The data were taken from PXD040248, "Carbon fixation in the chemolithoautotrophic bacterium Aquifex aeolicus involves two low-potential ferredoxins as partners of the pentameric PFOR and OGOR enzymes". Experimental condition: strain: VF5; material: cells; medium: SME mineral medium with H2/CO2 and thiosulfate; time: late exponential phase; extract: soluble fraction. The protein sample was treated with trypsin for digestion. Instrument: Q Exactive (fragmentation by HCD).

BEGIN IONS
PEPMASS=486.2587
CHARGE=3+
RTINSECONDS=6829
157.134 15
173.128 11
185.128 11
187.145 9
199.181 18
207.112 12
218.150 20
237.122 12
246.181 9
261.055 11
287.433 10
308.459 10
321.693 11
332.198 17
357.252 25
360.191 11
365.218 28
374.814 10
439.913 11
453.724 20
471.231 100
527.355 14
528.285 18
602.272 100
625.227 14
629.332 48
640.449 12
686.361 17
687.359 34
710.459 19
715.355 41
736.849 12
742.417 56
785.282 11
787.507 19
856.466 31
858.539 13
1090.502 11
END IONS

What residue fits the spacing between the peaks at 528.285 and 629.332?
Between the peaks lies a gap of 101.047, matching threonine (T), for which the residue mass is 101.048.

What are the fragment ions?
218.150 [y2 +AK] | 365.218 [y3 +F] | 528.285 [y4 +Y] | 629.332 [y5 +T] | 742.417 [y6 +I] | 471.231 [b5] | 602.272 [b6 +M] | 715.355 [b7 +I] | 687.359 [a7]

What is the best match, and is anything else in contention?
RAGADMIITYFAK
Probability: 99%
Likely interfering peptide: IAFIAVPIK, charge 2, m/z 486.32; its peaks: 185.128 [b2] | 332.198 [b3] | 357.252 [y3] | 527.355 [y5] | 787.507 [y7]